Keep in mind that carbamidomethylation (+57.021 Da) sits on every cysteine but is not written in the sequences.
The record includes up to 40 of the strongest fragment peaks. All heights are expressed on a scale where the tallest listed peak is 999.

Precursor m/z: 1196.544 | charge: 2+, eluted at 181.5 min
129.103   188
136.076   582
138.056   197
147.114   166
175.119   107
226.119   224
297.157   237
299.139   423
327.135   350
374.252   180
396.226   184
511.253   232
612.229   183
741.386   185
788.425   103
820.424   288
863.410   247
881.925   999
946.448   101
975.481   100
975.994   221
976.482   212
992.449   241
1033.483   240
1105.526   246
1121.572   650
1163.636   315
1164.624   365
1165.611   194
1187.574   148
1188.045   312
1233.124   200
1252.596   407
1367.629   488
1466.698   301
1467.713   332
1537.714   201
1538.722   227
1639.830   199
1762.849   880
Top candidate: YYSSEPQAVDFLECAEEARK, 0.99
PTMs: only the fixed ones; Molecular formula: C104H154N26O37S; Monoisotopic mass: 2391.0689 Da; Bonds covered: 11 of 19; From protein: Plasminogen activator inhibitor 2 (SERPINB2, P05120); Residues: 148-167; Organism: Homo sapiens; Observed mass: 2391.073 Da
Identified fragments: y1-18 = 129.103, immonium Y = 136.076, y1 = 147.114, int. PQ = 226.119, int. PQA = 297.157, a2 = 299.139, b2 = 327.135, y3 = 374.252, int. PQAV = 396.226, int. PQAVD = 511.253, b5-18 = 612.229, y7 = 863.410, y15(2+) = 881.925, y16(2+) = 946.448, y8 = 992.449, y18(2+) = 1033.483, y9 = 1105.526, y10 = 1252.596, y11 = 1367.629, y12 = 1466.698, y12+i = 1467.713, y15 = 1762.849

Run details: Organism: Homo sapiens. Sample conditions: material: cells; extract: HLA class I bound peptides (immunoprecipitation); fraction: SCX fraction 2. MS2 fragmentation method: HCD.